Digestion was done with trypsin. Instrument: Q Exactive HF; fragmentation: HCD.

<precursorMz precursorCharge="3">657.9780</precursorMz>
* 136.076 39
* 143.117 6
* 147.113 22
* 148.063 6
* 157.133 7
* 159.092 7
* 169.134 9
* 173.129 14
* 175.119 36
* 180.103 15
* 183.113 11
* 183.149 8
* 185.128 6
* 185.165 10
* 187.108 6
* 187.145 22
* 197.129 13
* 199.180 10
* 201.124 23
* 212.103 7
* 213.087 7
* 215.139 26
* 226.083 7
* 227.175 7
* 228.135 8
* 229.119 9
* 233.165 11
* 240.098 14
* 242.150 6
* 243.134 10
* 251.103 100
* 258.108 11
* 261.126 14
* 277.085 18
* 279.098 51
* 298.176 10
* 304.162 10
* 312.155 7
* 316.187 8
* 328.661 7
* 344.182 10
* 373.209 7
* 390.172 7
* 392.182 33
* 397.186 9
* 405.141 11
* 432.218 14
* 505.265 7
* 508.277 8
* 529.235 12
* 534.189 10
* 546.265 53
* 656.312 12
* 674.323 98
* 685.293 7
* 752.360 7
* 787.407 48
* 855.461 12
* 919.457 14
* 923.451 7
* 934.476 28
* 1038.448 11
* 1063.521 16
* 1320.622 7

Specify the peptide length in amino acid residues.
15 residues long.

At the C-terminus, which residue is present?
Arginine [R].

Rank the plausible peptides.
DYLLM[+15.9949]EQEFIQNQER (prob. 0.99)

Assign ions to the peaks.
175.119: y1
304.162: y2
432.218: y3
546.265: y4
674.323: y5
787.407: y6
934.476: y7
1063.521: y8
1320.622: y10
279.098: b2
392.182: b3
505.265: b4
1038.448: b8
529.235: y4-NH3
656.312: y5-H2O
328.661: y5-H2O++
251.103: a2
199.180: int. LL-CO
227.175: int. LL
240.098: int. EQ-H2O
242.150: int. IQ
258.108: int. EQ
261.126: int. LM[+15.9949]
277.085: int. M[+15.9949]E
390.172: int. LM[+15.9949]E
405.141: int. M[+15.9949]EQ
534.189: int. M[+15.9949]EQE
136.076: imm Y

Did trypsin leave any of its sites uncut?
No, none.